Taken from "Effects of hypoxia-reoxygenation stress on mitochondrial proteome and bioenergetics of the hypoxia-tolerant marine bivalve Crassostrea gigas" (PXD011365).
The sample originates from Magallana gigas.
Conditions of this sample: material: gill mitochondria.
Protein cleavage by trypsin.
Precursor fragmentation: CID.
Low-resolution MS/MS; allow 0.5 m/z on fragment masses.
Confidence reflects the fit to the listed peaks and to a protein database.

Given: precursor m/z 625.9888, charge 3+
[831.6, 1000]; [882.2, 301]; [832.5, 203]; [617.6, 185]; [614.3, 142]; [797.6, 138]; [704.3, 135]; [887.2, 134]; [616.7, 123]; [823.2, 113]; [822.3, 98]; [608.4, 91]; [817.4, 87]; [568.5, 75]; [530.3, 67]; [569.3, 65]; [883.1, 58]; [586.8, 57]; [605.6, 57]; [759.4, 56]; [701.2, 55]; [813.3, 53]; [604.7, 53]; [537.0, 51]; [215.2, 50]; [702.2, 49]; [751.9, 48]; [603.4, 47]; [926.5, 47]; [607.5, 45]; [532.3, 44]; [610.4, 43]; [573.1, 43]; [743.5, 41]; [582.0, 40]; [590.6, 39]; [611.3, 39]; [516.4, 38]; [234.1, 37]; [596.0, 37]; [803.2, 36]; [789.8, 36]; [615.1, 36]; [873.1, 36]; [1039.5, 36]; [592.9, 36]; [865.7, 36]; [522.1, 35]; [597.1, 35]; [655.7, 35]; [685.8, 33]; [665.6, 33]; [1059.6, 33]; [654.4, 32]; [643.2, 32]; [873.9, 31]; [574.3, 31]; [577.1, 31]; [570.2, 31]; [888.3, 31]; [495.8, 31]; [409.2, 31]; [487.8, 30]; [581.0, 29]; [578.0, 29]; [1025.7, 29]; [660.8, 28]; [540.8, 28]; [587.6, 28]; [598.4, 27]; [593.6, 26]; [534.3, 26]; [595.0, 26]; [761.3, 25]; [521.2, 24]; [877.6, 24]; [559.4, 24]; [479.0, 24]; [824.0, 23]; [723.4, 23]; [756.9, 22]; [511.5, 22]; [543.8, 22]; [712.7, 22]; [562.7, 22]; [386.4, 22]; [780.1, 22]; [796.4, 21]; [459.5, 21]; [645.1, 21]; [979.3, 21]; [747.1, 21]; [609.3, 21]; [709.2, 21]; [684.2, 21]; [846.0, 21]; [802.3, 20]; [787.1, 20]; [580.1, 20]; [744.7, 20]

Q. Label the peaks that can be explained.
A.
mz,ion
234.1,y2
704.3,y6
817.4,y7
831.6,y15^2+
882.2,y16^2+
215.2,b2
607.5,b6
1059.6,b10
823.2,y15-17^2+
822.3,b15^2+ or y15-18^2+

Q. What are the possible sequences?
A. ITGSFTHSDILNNIESK - 99%

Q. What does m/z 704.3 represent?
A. m/z: 704.3 | Ion: y6 | Description: the last 6 residues (NNIESK), charge 1+

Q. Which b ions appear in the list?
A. b2, b6 and b10.

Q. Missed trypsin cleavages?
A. The peptide contains none.